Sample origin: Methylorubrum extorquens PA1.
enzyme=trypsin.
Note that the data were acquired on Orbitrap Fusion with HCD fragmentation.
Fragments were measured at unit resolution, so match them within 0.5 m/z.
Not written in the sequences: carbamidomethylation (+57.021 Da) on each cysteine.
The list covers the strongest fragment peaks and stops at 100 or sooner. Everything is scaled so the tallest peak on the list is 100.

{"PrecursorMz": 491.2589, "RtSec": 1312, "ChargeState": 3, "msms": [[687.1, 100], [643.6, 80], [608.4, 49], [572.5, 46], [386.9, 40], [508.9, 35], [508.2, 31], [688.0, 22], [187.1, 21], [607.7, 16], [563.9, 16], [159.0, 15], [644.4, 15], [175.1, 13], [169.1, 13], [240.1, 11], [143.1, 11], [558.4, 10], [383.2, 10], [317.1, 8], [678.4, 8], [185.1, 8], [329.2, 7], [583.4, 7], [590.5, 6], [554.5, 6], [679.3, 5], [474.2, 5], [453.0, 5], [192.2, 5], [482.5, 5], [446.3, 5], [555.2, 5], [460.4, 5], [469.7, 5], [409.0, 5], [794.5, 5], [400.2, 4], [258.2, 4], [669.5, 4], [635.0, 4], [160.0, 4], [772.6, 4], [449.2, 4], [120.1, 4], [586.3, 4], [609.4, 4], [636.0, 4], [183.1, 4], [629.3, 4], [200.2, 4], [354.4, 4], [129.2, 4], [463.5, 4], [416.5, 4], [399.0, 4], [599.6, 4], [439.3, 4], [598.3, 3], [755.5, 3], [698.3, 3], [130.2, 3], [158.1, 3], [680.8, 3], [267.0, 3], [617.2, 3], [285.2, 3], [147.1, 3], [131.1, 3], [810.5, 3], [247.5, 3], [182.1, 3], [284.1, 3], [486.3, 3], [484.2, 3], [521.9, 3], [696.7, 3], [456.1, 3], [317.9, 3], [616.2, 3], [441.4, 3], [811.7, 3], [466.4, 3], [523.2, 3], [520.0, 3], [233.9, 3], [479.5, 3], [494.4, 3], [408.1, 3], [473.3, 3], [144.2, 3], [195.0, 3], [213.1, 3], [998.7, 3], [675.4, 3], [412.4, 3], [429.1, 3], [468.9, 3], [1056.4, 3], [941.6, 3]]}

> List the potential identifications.
VSAAQGADGRLEAAR, probability 0.99

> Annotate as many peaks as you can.
687.1 is y14(2+), 643.6 is y13(2+), 572.5 is y11(2+), 386.9 is y7(2+), 508.2 is y10(2+), 187.1 is b2, 607.7 is y12(2+), 159.0 is a2 or y3(2+), 175.1 is y1, 169.1 is b2-18, 240.1 is b3-18, 317.1 is y3, 329.2 is b4, 446.3 is y4, 772.6 is y7